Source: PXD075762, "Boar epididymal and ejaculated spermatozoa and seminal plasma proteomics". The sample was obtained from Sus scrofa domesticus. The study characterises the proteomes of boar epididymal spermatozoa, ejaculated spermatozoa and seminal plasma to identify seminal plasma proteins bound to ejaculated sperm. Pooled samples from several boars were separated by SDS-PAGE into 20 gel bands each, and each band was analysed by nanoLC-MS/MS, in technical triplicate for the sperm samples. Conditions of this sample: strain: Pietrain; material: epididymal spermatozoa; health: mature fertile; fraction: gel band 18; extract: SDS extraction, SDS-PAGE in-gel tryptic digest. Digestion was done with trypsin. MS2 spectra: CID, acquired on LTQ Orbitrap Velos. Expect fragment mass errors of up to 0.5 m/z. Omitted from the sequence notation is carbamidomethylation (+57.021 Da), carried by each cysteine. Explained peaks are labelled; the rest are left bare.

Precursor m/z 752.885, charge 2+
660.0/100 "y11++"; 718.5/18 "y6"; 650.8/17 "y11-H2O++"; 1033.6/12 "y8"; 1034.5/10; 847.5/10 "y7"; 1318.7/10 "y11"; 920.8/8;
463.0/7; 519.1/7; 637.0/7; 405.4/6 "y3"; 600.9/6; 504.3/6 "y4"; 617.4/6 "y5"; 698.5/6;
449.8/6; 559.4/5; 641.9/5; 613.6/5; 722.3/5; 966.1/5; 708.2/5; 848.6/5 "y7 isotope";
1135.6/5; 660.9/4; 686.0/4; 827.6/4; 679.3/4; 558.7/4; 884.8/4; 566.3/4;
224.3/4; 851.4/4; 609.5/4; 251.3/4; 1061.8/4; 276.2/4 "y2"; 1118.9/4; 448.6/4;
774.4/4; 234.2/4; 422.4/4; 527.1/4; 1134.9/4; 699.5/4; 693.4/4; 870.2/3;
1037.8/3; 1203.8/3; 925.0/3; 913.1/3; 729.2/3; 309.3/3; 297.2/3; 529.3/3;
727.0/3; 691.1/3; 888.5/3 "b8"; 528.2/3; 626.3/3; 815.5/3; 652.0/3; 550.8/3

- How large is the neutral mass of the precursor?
  That works out to 1503.755 Da: (m/z − 1.00728) × 2.

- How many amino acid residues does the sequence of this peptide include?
  Peptide length = 13 residues.

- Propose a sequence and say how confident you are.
  1) VSPSTWETLVETR - high, 99%

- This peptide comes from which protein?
  Gasdermin-A-like (A0A8D1Z9X8), residues 230 to 242; the same sequence is also encoded elsewhere (other genes: 12).

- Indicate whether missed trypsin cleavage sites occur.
  Zero missed sites.